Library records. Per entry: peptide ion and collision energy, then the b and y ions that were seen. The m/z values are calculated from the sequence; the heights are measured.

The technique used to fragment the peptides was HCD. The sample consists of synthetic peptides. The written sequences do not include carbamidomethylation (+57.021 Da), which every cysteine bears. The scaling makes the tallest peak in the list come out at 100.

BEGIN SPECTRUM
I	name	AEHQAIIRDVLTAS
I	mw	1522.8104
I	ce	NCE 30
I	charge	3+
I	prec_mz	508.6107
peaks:
106.050 | 53 [y(1)+]
177.087 | 24 [y(2)+]
201.087 | 3 [b(2)+]
278.135 | 2 [y(3)+]
338.146 | 19 [b(3)+]
460.259 | 3 [b(8)++]
466.204 | 15 [b(4)+]
517.773 | 61 [b(9)++]
537.242 | 12 [b(5)+]
567.307 | 100 [b(10)++]
623.849 | 48 [b(11)++]
650.326 | 8 [b(6)+]
674.373 | 30 [b(12)++]
709.891 | 7 [b(13)++]
763.410 | 3 [b(7)+]
1034.538 | 3 [b(9)+]
1133.606 | 4 [b(10)+]
1246.690 | 2 [b(11)+]
END SPECTRUM